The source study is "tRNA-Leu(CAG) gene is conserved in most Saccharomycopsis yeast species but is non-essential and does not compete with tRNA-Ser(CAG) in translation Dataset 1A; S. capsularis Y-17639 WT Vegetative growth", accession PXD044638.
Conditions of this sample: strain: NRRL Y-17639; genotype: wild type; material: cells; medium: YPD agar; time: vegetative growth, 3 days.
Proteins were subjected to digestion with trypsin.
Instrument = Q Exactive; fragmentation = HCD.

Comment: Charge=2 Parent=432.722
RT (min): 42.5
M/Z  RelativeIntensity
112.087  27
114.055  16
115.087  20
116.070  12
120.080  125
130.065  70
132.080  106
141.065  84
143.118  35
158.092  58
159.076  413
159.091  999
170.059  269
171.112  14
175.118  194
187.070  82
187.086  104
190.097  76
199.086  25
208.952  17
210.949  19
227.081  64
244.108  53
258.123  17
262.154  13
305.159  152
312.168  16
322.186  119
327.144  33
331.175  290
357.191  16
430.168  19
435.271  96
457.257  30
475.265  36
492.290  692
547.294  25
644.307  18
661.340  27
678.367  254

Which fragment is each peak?
175.118 is y1 | 322.186 is y2 | 435.271 is y3 | 492.290 is y4 | 678.367 is y5 | 187.070 is b2 | 430.168 is b4 | 158.092 is y1-NH3 | 305.159 is y2-NH3 | 475.265 is y4-NH3 | 661.340 is y5-NH3 | 331.175 is y5-NH3^2+ | 159.076 is a2 | 143.118 is int. GI-CO | 171.112 is int. GI | 244.108 is int. WG | 258.123 is int. AW | 357.191 is int. WGI | 112.087 is imm. R-NH3 | 120.080 is imm. F | 159.091 is imm. W

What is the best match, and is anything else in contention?
DAWGIFR [99%]

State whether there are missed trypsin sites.
No missed cleavages.

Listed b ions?
b2 and b4.

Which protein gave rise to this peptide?
serine--tRNA ligase (DASC09_045240, A0AAV5QRX1, Saccharomycopsis crataegensis), residues 288 to 294.

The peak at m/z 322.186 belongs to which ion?
m/z 322.186 is due to y2, that is, the last 2 residues (FR), charge 1+.